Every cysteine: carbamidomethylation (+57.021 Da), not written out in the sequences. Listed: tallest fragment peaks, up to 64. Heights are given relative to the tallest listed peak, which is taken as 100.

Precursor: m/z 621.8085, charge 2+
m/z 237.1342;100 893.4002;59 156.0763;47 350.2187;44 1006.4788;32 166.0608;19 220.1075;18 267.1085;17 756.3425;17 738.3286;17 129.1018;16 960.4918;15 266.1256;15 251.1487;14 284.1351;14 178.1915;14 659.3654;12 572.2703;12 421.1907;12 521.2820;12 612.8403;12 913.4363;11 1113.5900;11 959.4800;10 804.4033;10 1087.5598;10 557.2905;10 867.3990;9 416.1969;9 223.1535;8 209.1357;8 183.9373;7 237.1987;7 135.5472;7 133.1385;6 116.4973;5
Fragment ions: y1+ at 156.0763; a2+ at 209.1357; HI-CO internal at 223.1535; b2+ at 237.1342; HI internal at 251.1487; y2-H2O+ at 266.1256; y2-NH3+ at 267.1085; y2+ at 284.1351; b3+ at 350.2187; y3+ at 421.1907; y9++ at 572.2703; b6+ at 659.3654; y6-H2O+ at 738.3286; y6+ at 756.3425; b7-H2O+ at 804.4033; y7+ at 893.4002; b8+ at 959.4800; y8+ at 1006.4788
Peptide candidates: {"VHIHATYHQH": 0.99}
Elemental formula: C56H79N19O14 | Monoisotopic mass: 1241.6054 Da | Precursor mass error: -2.4 ppm | Matched intensity: 69% | Protein match: Basigin (BSG, P35613) | Residues: 79-88 | Measured neutral mass: 1241.602 Da | Stretches of unproven order: A5-T6

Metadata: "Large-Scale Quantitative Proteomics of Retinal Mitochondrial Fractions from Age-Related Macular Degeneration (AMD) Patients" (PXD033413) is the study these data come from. Sample: Homo sapiens. Experimental condition: material: retinal pigment epithelium, organelle-enriched fraction; clinical group: early AMD (Minnesota Grading System stage 2). Cleavage enzyme: trypsin. The mass spectrometer was Orbitrap Fusion Lumos.